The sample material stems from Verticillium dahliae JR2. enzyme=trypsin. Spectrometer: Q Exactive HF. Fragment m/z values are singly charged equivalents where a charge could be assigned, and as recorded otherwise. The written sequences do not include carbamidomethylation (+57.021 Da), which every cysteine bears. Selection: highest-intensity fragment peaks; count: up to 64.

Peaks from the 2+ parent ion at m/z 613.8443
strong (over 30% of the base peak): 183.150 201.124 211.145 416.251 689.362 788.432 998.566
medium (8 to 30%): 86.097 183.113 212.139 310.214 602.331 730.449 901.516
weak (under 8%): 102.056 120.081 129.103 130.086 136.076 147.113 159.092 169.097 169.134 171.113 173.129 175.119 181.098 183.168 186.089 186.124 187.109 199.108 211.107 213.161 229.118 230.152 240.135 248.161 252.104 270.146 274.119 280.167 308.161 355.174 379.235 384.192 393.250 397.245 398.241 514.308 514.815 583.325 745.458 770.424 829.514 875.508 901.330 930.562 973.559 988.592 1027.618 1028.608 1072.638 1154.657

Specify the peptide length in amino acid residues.
Number of residues: 11.

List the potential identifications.
EVPIVSWPATK [99%]

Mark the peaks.
immonium L/I (86.097), a1+ (102.056), y1-H2O+ (129.103), y1-NH3+ (130.086), y1+ (147.113), immonium W (159.092), int. PA (169.097), int. PI-CO (183.150), int. VS (187.109), a2+ (201.124), b2-H2O+ (211.107), int. PI (211.145), int. IV (213.161), b2+ (229.118), y2-H2O+ (230.152), y2+ (248.161), int. PAT (270.146), int. SW (274.119), b3-H2O+ (308.161), int. VPI (310.214), int. PIVS (397.245), y4-H2O+ (398.241), y4+ (416.251), int. PIVSW (583.325), y5+ (602.331), y6+ (689.362), y7-H2O+ (770.424), y7+ (788.432), y8+ (901.516), y9+ (998.566)

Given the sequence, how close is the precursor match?
m/z calculated: 613.8426. Resulting error: +2.7 ppm.